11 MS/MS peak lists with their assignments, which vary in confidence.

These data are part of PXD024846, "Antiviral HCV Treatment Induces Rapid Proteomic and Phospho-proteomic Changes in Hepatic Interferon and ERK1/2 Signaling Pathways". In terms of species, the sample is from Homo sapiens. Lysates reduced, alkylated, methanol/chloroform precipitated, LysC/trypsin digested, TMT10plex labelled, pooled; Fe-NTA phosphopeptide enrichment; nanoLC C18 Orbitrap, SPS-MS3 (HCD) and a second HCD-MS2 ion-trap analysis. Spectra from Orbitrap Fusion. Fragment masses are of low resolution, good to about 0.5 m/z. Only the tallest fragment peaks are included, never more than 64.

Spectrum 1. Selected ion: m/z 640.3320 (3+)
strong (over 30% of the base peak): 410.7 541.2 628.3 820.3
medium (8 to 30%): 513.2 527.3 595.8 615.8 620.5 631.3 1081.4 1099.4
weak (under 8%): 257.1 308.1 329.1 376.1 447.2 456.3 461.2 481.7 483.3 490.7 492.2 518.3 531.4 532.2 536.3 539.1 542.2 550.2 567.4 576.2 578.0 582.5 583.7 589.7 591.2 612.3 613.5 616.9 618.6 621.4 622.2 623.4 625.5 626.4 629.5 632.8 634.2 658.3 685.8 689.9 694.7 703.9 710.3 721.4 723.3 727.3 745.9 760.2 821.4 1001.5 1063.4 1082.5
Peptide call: not identified

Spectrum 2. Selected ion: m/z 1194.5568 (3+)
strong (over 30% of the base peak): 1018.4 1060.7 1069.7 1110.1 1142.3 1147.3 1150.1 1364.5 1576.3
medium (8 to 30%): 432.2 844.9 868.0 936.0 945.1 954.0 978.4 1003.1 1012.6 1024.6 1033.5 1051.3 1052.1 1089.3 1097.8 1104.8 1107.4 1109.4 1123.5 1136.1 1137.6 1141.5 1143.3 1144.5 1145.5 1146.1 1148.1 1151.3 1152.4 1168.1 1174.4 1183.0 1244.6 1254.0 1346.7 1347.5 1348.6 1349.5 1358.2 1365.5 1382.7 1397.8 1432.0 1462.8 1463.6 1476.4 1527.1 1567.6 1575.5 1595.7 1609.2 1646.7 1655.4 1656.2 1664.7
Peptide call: no peptide assigned

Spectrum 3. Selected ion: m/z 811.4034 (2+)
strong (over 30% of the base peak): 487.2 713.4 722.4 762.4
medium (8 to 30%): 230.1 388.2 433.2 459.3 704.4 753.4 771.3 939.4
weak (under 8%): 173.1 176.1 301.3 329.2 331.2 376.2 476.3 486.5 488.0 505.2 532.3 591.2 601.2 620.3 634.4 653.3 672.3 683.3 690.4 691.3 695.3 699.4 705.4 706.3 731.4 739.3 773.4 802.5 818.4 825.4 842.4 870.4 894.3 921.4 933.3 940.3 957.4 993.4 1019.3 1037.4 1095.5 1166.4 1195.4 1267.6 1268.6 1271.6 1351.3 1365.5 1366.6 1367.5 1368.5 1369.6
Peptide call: (tmt)-TGVPS(ph)TAS(ph)VGK(tmt)
Confidence in the match: strong, 90%
Lower-ranked matches: (tmt)-TGVPST(ph)AS(ph)VGK(tmt) - very weak, 10%
The site of the modification is ambiguous.
Fragment annotation for the first candidate:
* 331.2 = b1
* 376.2 = y1
* 388.2 = b2
* 433.2 = y2
* 459.3 = a3
* 487.2 = b3
* 532.3 = y3
* 601.2 = y4-98
* 653.3 = b5-98
* 672.3 = y5-98
* 699.4 = y4
* 753.4 = y5-17
* 762.4 = precursor-98^2
* 773.4 = y6-98
* 802.5 = precursor-18^2
* 825.4 = b7-98
* 1037.4 = y8-98

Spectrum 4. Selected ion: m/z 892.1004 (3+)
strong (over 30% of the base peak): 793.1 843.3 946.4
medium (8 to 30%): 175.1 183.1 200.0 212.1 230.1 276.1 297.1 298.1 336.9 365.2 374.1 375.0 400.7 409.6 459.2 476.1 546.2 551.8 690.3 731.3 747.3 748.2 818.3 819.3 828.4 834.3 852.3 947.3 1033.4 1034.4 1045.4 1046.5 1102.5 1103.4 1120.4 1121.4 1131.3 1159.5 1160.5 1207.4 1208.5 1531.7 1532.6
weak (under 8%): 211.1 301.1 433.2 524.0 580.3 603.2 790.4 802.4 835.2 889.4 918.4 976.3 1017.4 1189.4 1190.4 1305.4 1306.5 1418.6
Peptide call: (tmt)-ASASGSGAQVGGPISSGSSASS(ph)VTVTR
Confidence in the match: weak, 50%
Lower-ranked matches: (tmt)-ASASGSGAQVGGPISSGSSAS(ph)SVTVTR - weak, 45%
The site of the modification is ambiguous.
Fragment annotation for the first candidate:
* 175.1 = y1
* 276.1 = y2
* 301.1 = b1
* 374.1 = b7^2
* 375.0 = y3
* 409.6 = b8^2
* 459.2 = b3
* 476.1 = y4
* 546.2 = b4
* 551.8 = b11^2
* 580.3 = b12^2
* 603.2 = b5
* 690.3 = b6
* 731.3 = y7-98
* 747.3 = b7
* 748.2 = b7 M+1
* 790.4 = a8
* 802.4 = y8-98
* 818.3 = b8
* 819.3 = b8 M+1
* 889.4 = y9-98
* 918.4 = a9
* 946.4 = b9
* 947.3 = b9 M+1
* 976.3 = y10-98
* 1017.4 = a10
* 1033.4 = y11-98
* 1034.4 = y11-98 M+1
* 1045.4 = b10
* 1102.5 = b11
* 1120.4 = y12-98
* 1131.3 = y11
* 1159.5 = b12
* 1160.5 = b12 M+1
* 1207.4 = y13-98
* 1208.5 = y13-98 M+1
* 1305.4 = y13
* 1306.5 = y13 M+1
* 1418.6 = y14
* 1531.7 = y17-98

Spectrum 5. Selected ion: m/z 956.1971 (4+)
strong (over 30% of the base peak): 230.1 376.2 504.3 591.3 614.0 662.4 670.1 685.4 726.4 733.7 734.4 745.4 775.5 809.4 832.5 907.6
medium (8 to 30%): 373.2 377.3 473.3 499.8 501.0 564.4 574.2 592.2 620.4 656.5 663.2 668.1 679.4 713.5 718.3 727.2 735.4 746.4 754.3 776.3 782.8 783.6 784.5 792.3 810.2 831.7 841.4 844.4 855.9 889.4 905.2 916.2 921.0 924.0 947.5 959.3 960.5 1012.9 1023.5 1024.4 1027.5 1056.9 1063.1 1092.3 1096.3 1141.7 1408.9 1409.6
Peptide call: (tmt)-DRPSES(ph)DELQTIQEDSAATSESLDVM(ox)ASQK(tmt)
Confidence in the match: moderate, 65%
Lower-ranked matches: (tmt)-DRPS(ph)ESDELQTIQEDSAATSESLDVM(ox)ASQK(tmt) - very weak, 30%
The site of the modification is ambiguous.
Fragment annotation for the first candidate:
* 376.2 = y1
* 377.3 = y1 M+1
* 473.3 = a2
* 499.8 = b7-98^2
* 504.3 = y2
* 564.4 = b8-98^2
* 591.3 = y3
* 592.2 = y3 M+1
* 662.4 = y4
* 663.2 = y4 M+1
* 670.1 = b9^2
* 685.4 = b4
* 733.7 = b10^2
* 792.3 = y5-17 or b12-98^2
* 809.4 = y5
* 810.2 = y5 M+1
* 855.9 = b13-98^2
* 1023.5 = y7
* 1024.4 = y7 M+1
* 1056.9 = b17-98^2
* 1096.3 = b7
* 1141.7 = b18^2
* 1408.9 = b24-98^2

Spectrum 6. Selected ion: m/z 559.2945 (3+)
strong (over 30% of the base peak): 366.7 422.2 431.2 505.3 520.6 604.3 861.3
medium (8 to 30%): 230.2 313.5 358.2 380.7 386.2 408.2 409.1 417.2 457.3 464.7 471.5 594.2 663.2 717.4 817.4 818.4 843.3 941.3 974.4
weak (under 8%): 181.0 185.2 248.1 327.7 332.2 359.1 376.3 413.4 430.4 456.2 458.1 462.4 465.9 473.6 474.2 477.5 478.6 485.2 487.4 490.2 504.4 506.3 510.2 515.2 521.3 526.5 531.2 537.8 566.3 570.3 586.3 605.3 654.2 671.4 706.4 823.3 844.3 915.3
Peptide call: (tmt)-SNYS(ph)PTIVK(tmt)E
Confidence in the match: very strong, 99%
Lower-ranked matches: none
Fragment annotation:
* 380.7 = b5-98^2
* 431.2 = b2
* 505.3 = y2
* 506.3 = y2 M+1
* 566.3 = a3
* 594.2 = b3
* 604.3 = y3
* 605.3 = y3 M+1
* 663.2 = b4-98
* 717.4 = y4
* 861.3 = b6-98
* 941.3 = b6-18
* 974.4 = b7-98

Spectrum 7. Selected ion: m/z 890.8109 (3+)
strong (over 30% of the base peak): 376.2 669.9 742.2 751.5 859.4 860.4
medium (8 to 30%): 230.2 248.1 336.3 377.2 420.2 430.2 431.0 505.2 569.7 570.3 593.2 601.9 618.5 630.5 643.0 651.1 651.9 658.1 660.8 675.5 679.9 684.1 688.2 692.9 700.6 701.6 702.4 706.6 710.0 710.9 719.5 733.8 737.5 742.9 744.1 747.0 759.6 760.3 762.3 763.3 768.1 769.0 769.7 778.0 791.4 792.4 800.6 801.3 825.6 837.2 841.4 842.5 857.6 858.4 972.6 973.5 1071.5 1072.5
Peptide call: (tmt)-EALRAS(ph)TM(ox)DVTVVLPSGLEK(tmt)
Confidence in the match: strong, 90%
Lower-ranked matches: (tmt)-EALRAST(ph)M(ox)DVTVVLPSGLEK(tmt) - very weak, 5%
The site of the modification is ambiguous.
Fragment annotation for the first candidate:
* 376.2 = y1
* 377.2 = y1 M+1
* 420.2 = b6-98^2
* 430.2 = b2
* 505.2 = y2
* 593.2 = b8^2
* 601.9 = b9-98^2
* 675.5 = y4
* 751.5 = b12-98^2
* 762.3 = y5
* 791.4 = b12-18^2
* 857.6 = b14-98^2
* 859.4 = y6
* 860.4 = y6 M+1
* 972.6 = y7
* 1071.5 = y8
* 1072.5 = y8 M+1

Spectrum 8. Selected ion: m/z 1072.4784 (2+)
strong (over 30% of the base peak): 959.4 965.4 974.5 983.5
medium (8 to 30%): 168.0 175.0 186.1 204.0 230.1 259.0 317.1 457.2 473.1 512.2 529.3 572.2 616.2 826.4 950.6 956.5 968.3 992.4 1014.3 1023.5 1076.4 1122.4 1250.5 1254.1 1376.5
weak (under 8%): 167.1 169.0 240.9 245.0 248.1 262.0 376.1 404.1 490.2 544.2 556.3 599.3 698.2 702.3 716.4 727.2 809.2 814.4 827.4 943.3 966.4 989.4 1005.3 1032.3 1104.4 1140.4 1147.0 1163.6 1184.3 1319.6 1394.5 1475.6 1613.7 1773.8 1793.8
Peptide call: (tmt)-SSS(ph)VGSS(ph)SSYPISPAVSR
Confidence in the match: moderate, 65%
Lower-ranked matches: (tmt)-SSS(ph)VGSSS(ph)SYPISPAVSR - very weak, 15%; (tmt)-SSS(ph)VGS(ph)SSSYPISPAVSR - very weak, 10%; (tmt)-SS(ph)SVGSS(ph)SSYPISPAVSR - very weak, 5%
The site of the modification is ambiguous.
Fragment annotation for the first candidate:
* 175.0 = y1
* 245.0 = y2-17
* 262.0 = y2
* 317.1 = b1
* 376.1 = a2
* 404.1 = b2
* 473.1 = b3-98
* 512.2 = y5-17
* 529.3 = y5
* 572.2 = b4-98
* 599.3 = y6-17
* 616.2 = y6
* 716.4 = b6-98
* 727.2 = b5
* 814.4 = b6
* 826.4 = y8
* 827.4 = y8 M+1
* 989.4 = y9
* 1023.5 = precursor-98^2
* 1076.4 = y10
* 1163.6 = y11
* 1319.6 = y13-98
* 1376.5 = y14-98
* 1475.6 = y15-98

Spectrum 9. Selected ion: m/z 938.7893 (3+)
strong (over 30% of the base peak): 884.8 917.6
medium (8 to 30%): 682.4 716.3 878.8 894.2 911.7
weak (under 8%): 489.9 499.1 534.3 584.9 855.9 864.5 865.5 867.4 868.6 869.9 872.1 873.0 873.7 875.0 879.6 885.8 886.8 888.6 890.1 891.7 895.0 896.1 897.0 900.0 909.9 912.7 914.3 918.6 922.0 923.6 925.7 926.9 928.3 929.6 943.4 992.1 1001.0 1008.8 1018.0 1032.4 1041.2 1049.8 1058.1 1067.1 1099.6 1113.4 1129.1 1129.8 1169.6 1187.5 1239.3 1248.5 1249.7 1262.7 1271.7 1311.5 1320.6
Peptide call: no peptide assigned

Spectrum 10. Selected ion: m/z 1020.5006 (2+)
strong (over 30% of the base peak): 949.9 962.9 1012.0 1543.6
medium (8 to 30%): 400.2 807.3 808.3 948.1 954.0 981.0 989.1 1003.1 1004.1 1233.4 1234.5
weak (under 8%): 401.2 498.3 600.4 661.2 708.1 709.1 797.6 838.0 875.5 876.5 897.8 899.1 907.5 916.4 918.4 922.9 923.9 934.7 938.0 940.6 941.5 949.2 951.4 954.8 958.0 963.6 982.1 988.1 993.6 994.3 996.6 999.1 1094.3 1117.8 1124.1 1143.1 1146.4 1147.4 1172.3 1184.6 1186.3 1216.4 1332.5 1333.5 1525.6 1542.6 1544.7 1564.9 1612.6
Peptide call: unknown

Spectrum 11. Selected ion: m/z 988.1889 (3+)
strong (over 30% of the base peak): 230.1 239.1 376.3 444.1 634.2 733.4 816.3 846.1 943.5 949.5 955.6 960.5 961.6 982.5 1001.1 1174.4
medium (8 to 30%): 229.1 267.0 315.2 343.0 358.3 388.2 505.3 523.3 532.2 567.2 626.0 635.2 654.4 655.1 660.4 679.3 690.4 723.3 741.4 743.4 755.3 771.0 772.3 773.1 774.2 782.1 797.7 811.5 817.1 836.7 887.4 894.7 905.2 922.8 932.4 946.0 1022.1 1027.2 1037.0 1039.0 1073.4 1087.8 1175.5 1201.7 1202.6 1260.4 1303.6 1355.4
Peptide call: (tmt)-ITPLSLQTQGSS(ph)HETLNIVEEK(tmt)
Confidence in the match: moderate, 65%
Lower-ranked matches: (tmt)-ITPLSLQTQGS(ph)SHETLNIVEEK(tmt) - very weak, 25%
The site of the modification is ambiguous.
Fragment annotation for the first candidate:
* 343.0 = b1
* 376.3 = y1
* 444.1 = b2
* 505.3 = y2
* 634.2 = y3
* 654.4 = b4
* 723.3 = b5-18
* 733.4 = y4
* 741.4 = b5
* 755.3 = y11-98^2
* 846.1 = b14-98^2 or y5
* 894.7 = b14^2
* 955.6 = precursor-98^3
* 960.5 = y6
* 961.6 = y6 M+1
* 1073.4 = y7
* 1174.4 = y8
* 1175.5 = y8 M+1
* 1202.6 = y19-18^2
* 1260.4 = y20^2
* 1303.6 = y9